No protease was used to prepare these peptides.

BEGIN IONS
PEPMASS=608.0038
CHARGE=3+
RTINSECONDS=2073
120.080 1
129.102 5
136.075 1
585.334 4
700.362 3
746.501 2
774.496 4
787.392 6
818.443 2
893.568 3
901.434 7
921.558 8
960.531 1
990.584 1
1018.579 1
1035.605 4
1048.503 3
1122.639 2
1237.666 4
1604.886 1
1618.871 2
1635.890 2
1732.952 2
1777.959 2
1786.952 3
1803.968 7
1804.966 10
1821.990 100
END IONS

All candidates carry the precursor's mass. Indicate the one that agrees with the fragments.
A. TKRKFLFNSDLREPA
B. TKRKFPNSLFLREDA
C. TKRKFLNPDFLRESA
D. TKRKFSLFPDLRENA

The answer is A.

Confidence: 0.99
Peak annotations: 1821.990 -> precursor+; 921.558 -> b7+; 901.434 -> y8+; 787.392 -> y7+; 585.334 -> y5+; 1237.666 -> b10+; 774.496 -> b6+; 1035.605 -> b8+; 700.362 -> y6+; 893.568 -> a7+; 1048.503 -> y9+; 1635.890 -> b13+; 1618.871 -> b13-NH3+; 746.501 -> a6+; 1732.952 -> b14+; 1122.639 -> b9+; 818.443 -> b13++; 120.080 -> imm. F; 1018.579 -> b8-NH3+